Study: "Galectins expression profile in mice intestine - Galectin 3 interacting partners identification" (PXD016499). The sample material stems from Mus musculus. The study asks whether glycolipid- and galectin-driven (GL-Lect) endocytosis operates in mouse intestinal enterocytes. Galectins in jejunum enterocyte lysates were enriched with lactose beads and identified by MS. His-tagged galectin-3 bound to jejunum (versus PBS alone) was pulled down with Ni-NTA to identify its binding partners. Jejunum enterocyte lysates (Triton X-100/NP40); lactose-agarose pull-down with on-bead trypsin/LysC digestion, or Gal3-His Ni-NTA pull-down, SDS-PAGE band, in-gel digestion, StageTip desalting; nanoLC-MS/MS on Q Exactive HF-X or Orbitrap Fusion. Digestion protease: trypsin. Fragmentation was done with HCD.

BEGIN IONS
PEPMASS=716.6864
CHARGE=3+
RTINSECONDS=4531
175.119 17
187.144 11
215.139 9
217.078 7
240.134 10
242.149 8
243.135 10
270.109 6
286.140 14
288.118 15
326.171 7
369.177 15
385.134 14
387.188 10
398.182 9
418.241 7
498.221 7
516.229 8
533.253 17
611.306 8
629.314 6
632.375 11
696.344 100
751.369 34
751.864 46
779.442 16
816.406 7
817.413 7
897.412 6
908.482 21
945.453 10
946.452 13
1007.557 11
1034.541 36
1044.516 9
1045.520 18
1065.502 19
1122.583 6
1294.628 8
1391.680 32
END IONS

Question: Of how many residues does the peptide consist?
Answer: The peptide is 19 residues long.

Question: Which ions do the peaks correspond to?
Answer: y1 +R (175.12), y3 +KD (418.24), y5 +TI (632.38), y6 +F (779.44), y7 +E (908.48), y8 +V (1007.56), y9 +D (1122.58), y11 +GD (1294.63), y12 +P (1391.68), y12++ (696.34), b3 +GDL (286.14), b5 +ET (516.23), b6 +L (629.31), y13-H2O++ (751.37), y13-NH3++ (751.86), b5-H2O (498.22), b6-H2O (611.31), int TL-CO (187.14), int TL (215.14), int LQ (242.15), int LE (243.14), int PGD (270.11), int PGDD (385.13)

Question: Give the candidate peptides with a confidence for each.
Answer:
  GDLETLQPGDDVEFTIKDR (confidence 98%)